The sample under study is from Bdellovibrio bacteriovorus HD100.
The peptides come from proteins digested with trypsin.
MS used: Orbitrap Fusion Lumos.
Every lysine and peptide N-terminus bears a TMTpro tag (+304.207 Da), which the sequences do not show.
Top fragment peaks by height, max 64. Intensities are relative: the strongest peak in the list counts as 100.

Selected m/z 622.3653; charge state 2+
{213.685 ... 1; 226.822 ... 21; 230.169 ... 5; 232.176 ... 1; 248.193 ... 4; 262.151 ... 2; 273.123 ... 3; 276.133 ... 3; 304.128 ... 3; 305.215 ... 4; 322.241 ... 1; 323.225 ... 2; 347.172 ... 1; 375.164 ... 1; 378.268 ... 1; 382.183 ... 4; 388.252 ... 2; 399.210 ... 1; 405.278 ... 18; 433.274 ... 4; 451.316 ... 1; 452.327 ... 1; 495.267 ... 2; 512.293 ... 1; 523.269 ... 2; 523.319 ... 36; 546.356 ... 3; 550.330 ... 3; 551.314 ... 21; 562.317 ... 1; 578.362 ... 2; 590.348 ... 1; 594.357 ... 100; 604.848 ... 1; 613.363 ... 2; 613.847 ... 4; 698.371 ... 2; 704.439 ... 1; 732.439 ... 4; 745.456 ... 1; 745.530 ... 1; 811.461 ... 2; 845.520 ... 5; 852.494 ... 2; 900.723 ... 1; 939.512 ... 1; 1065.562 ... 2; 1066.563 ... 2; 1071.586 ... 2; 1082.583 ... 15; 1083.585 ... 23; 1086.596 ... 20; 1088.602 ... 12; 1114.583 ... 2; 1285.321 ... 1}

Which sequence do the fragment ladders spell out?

For the precursor at m/z 622.3653 in charge state 2+, the neutral mass is 1242.716 Da.

The y-ion series, read from the C-terminus, with a start of 19.018 (water plus a proton):
y2 262.151: +243.133 = tentatively R + S, order unknown
y3 399.210: +137.059 = H
y4 512.293: +113.083 = L/I
y5 698.371: +186.078 = W
y6 811.461: +113.090 = L/I
Delta mass, final y ion to intact peptide (MH+): 432.26 = Q with the terminal +304.21

b ladder from the N-terminus, baseline proton = 1.007:
b1 433.274: +432.267 = Q with the terminal +304.21
b2 546.356: +113.082 = L/I
b3 732.439: +186.083 = W
b4 845.520: +113.081 = L/I
Step from the final b ion to the whole peptide (MH+ - H2O): 380.19 = an unassigned stretch

These singly charged ions give only part of the sequence: QLWLH{243.133}. I and L are not distinguished.

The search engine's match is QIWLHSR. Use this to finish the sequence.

SR accounts for the 243.133 gap (calc. 243.133).
The peptide's calculated mass is 1242.716 Da.

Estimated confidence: 99%
Peak annotations: 262.151 = y2, 399.210 = y3, 512.293 = y4, 698.371 = y5, 811.461 = y6, 433.274 = b1, 546.356 = b2, 732.439 = b3, 845.520 = b4, 382.183 = y3-NH3, 495.267 = y4-NH3, 405.278 = a1, 704.439 = a3, 613.363 = p-H2O²⁺, 613.847 = p-NH3²⁺, 305.215 = intact tag